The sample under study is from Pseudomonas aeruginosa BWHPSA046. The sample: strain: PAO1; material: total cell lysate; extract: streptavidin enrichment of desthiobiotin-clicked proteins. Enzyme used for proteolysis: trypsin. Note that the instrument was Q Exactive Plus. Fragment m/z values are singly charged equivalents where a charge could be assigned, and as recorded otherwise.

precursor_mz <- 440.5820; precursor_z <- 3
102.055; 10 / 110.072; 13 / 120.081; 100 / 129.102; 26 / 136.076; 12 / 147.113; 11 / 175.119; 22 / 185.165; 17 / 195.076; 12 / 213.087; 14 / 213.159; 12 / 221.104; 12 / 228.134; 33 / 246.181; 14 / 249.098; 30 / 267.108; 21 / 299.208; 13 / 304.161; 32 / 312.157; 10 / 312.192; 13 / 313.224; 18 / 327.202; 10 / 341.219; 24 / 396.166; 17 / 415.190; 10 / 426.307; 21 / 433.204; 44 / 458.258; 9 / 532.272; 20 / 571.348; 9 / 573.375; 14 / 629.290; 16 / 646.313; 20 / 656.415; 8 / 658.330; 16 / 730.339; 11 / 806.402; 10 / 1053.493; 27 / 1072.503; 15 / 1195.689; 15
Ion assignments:
* 175.119 = y1
* 304.161 = y2
* 433.204 = y3
* 532.272 = y4
* 646.313 = y5
* 313.224 = b3
* 426.307 = b4
* 573.375 = b5
* 415.190 = y3-H2O
* 629.290 = y5-NH3
* 730.339 = y6-NH3
* 656.415 = b6-H2O
* 102.055 = imm(E)
* 120.081 = imm(F)
Best match: KIALFTNVEER
How sure: firm, 99%
Alternative assignments: -
Modifications: none; Molecular formula: C59H98N16O18; Calculated monoisotopic mass: 1318.7245 Da; Explained intensity: 46%; Bonds covered: 8 of 10; Protein match: CTP synthase (pyrG, Q9HXZ4); Residues: 222-232; Organism: Pseudomonas aeruginosa; Measured neutral mass: 1318.724 Da